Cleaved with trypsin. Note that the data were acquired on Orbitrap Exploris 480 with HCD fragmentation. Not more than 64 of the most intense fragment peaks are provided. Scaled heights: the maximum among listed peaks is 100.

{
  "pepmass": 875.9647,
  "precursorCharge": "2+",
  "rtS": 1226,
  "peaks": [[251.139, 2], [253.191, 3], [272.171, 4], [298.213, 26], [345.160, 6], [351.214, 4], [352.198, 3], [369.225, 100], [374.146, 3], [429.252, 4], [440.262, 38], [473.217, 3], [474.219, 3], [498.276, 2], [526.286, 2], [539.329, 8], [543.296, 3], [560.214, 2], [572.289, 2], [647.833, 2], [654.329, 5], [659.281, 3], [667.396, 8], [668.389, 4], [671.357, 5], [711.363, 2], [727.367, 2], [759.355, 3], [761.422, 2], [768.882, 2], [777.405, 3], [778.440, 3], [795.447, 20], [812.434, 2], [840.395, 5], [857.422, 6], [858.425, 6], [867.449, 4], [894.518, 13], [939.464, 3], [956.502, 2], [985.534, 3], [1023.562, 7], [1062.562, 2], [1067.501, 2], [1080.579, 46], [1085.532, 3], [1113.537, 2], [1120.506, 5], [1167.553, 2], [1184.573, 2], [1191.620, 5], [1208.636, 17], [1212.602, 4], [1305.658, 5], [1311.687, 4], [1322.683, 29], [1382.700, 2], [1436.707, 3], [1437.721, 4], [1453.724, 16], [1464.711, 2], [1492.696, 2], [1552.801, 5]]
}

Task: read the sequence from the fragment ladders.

With m/z 875.9647 and charge 2+, the precursor has a neutral mass of 1749.915 Da.

y-ion series, C-terminus onward, starting at 19.018 (water plus a proton):
y2 272.171: +253.153 = maybe P + R; order not shown
y3 369.225: +97.054 = P
y4 440.262: +71.037 = A
y5 539.329: +99.067 = V
y6 667.396: +128.067 = Q
y7 795.447: +128.051 = Q
y8 894.518: +99.071 = V
y9 1023.562: +129.044 = E
y10 1080.579: +57.017 = G
y11 1208.636: +128.057 = Q
y12 1322.683: +114.047 = N
y13 1453.724: +131.041 = M
y14 1552.801: +99.077 = V
The last y ion falls 198.12 short of MH+, which corresponds to a gap consistent with V + V

From the N-terminus, the b series, with one proton (1.007) as its origin:
b 298.213: +297.206 = an unread stretch
b 429.252: +131.039 = M
b 543.296: +114.044 = N
b 671.357: +128.061 = Q
b 857.422: +186.065 = maybe W, or A + D, or E + G; order not shown
b 1212.602: +355.180 = an unread stretch
b 1311.687: +99.085 = V

These steps get as far as [198.12 Da]VMNQGEVQQVAP[253.153 Da], leaving the gaps open.

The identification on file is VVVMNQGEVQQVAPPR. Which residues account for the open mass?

- VV: calculated 198.137, observed 198.12
- PR: calculated 253.154, observed 253.153
The peptide's calculated mass is 1749.920 Da.

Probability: 99%
Ions assigned: 272.17 is y2, 298.21 is b3, 345.16 is VMN internal, 351.21 is y3-H2O, 352.20 is y3-NH3, 369.23 is y3, 429.25 is b4, 440.26 is y4, 473.22 is VMNQ internal, 539.33 is y5, 543.30 is b5, 654.33 is b6-NH3, 667.40 is y6, 671.36 is b6, 727.37 is y13^2, 795.45 is y7, 840.40 is b8-NH3, 857.42 is b8, 858.43 is b8 M+1, 867.45 is parent-NH3^2, 894.52 is y8, 939.46 is b9-NH3, 1023.56 is y9, 1062.56 is y10-H2O, 1080.58 is y10, 1191.62 is y11-NH3, 1208.64 is y11, 1212.60 is b11, 1305.66 is y12-NH3, 1311.69 is b12, 1322.68 is y12, 1382.70 is b13, 1436.71 is y13-NH3, 1437.72 is y13-NH3 M+1, 1453.72 is y13, 1552.80 is y14